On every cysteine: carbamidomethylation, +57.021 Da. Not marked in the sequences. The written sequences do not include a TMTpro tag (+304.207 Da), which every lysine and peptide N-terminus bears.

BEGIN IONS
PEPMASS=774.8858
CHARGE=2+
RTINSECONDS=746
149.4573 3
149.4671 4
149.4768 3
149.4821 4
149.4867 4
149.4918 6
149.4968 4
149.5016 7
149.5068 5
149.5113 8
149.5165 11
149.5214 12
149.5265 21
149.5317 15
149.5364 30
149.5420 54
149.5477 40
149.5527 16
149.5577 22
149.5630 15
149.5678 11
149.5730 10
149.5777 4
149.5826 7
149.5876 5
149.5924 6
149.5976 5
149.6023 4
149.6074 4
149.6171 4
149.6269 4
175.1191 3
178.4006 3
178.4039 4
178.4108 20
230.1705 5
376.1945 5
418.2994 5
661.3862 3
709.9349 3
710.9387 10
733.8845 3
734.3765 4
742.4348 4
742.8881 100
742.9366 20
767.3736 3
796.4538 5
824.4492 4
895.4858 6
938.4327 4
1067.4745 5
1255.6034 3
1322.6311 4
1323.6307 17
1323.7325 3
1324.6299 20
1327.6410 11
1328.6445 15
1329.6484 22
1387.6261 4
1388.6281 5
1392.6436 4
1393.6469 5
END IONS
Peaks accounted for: y1 at 175.1191 | b1 at 418.2994 | b3 at 661.3862 | b4 at 824.4492 | b5 at 895.4858 | y9-CH4SO at 938.4327 | y10-CH4SO at 1067.4745 | a4 at 796.4538 | prec-CH4SO++ at 742.8881
Matches:
1) LENYATSM[+15.9949]GSR	55%
2) something unlisted	45%

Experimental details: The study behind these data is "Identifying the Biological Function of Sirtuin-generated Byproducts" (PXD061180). The sample is from Homo sapiens. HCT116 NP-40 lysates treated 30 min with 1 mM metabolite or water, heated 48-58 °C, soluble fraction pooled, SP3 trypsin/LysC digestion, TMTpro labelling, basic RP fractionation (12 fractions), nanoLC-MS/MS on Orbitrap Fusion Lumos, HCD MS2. Sample conditions: strain: HCT116; material: cell lysate; extract: soluble fraction after 48-58 °C heat gradient; multiplexed treatments: water control, O-acetyl-ADP-ribose, ADP-ribose, nicotinamide, NAD, AMP (1 mM each). Proteolysis was carried out with trypsin. The peptide ions were fragmented by HCD; the mass spectrometer was Orbitrap Fusion Lumos.